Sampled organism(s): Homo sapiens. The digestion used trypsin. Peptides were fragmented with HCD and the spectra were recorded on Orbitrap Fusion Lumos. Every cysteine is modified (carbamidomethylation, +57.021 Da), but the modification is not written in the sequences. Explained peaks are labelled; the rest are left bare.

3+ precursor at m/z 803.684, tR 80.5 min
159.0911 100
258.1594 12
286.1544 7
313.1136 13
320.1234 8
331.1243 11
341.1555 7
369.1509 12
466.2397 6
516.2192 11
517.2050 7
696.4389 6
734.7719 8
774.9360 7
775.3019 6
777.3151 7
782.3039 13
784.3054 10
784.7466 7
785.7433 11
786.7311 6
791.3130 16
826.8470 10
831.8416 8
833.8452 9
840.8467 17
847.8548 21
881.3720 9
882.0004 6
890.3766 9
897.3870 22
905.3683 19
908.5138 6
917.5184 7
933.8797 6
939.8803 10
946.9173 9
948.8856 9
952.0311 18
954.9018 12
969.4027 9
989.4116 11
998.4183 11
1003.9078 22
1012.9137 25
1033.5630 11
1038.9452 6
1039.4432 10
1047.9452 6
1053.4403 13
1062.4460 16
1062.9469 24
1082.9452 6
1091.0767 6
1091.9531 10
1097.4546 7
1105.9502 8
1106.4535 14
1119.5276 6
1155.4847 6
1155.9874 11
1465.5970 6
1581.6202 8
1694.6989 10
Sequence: unidentified
Neutral mass: 2408.030 Da